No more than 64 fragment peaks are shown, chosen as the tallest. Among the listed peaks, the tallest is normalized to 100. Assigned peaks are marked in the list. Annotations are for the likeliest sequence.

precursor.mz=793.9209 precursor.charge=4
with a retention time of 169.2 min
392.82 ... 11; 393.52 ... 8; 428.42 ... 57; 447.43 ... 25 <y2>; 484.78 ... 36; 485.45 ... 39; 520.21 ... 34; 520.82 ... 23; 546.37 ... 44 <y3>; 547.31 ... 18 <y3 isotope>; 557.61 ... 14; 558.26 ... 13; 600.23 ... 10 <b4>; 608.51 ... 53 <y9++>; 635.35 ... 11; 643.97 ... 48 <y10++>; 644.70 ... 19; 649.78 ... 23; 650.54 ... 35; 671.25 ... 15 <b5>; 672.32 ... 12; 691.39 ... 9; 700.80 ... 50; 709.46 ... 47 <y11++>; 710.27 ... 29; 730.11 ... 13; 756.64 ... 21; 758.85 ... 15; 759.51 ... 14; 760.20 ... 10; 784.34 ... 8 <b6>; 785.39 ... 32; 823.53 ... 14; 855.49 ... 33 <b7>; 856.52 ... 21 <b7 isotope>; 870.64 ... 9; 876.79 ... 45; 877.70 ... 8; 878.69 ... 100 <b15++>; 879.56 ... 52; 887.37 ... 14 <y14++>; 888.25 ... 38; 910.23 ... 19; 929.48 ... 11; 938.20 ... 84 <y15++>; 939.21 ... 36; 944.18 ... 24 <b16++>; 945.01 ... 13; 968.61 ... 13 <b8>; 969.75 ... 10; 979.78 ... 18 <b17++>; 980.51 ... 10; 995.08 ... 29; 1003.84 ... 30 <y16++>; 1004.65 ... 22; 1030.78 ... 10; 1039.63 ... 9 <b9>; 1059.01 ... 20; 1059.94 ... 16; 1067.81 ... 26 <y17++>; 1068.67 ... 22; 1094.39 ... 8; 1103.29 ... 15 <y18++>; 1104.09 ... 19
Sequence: [+229.1629]-GEAIALAIAQMTEQVMATC[+57.0215]DHGVVAK[+229.1629] 99%
Modifications: a TMT 6/10/11-plex tag on the N-terminus, carbamidomethylation on C19 and a TMT 6/10/11-plex tag on K26; Chemical formula: C130[13C]8H232N34[15N]2O42S3; Calculated mass: 3171.6496 Da; Precursor mass error: +1.5 ppm; Intensity explained: 41%; Bond coverage: 14 of 25; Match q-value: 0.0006; Protein match: Centromere/microtubule-binding protein cbf5 (PAPYR_3224, A0ABQ8UN45); Protein positions: 318-343; Precursor neutral mass: 3171.654 Da; Stretches of unproven order: G1-I4, E13-V15, T18-V23, A25-K26

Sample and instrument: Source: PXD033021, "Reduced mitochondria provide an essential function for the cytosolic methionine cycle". Sample: Paratrimastix pyriformis. The proteins underwent trypsin digestion. Mass spectrometer Orbitrap Fusion, fragmentation CID. Fragment m/z values are accurate only to about 0.5.